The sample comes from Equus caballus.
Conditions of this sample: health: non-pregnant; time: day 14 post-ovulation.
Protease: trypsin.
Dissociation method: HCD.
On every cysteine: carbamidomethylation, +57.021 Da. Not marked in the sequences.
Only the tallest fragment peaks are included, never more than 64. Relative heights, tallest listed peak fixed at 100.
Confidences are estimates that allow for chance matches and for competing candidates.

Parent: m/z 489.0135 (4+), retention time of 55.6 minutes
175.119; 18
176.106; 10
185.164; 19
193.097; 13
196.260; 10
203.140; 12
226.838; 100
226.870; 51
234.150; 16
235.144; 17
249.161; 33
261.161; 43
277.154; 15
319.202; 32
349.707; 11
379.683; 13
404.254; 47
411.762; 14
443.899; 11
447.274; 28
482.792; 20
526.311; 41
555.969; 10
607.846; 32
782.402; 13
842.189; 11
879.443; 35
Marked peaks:
m/z 175.12: y1
m/z 411.76: y6++
m/z 447.27: y7++
m/z 482.79: y8++
m/z 526.31: y9++
m/z 607.85: y10++
m/z 782.40: y13++
m/z 277.15: b2
m/z 249.16: a2
Best hit: LYLGYEYSAAIQHLRR
Estimated confidence: high, 99%
Modified residues: none
Monoisotopic mass: 1952.0268 Da
Share of listed intensity explained: 32%
Bond coverage: 8 of 15
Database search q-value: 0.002
Protein's organism: Equus caballus
Stretches of unproven order: L1-Y2, G4-E6, I11-R15